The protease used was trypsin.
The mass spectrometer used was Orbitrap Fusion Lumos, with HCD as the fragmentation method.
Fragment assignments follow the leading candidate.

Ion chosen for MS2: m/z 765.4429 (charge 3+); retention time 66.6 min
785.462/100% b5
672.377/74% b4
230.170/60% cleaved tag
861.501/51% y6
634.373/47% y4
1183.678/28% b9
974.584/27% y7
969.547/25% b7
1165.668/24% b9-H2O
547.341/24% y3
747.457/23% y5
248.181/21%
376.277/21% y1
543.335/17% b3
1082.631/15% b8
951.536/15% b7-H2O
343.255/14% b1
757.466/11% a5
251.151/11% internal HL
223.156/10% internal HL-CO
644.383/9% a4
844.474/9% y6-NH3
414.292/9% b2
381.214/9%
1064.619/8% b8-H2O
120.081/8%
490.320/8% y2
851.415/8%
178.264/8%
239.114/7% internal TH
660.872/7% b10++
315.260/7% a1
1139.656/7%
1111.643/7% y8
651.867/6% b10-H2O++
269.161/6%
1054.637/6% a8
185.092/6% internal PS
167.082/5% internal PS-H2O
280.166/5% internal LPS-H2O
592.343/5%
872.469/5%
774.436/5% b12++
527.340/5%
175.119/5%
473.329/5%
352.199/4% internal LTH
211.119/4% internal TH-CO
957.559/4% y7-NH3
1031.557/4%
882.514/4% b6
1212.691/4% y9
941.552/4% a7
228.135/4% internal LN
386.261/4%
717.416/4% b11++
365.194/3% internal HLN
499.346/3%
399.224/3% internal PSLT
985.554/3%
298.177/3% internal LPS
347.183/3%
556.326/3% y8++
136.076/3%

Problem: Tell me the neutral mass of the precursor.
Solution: Result 2293.307 Da; calc: (m/z − 1.00728) × 3.

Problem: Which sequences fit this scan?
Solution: [TMT6plex]-LAEELPSLTHLNLSGNK[TMT6plex]
Certainty: very high, 99%

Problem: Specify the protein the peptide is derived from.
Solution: Acidic leucine-rich nuclear phosphoprotein 32 family member (Anp32b, A0A8C2LFU1), residues 83 to 99.

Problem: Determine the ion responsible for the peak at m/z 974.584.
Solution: That's y7 at m/z 974.584, in other words the last 7 residues (LNLSGNK), charge 1+.

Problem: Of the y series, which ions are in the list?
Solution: y1, y2, y3, y4, y5, y6, y7, y8 and y9.

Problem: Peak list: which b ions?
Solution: b1, b2, b3, b4, b5, b6, b7, b8, b9, b10, b11 and b12.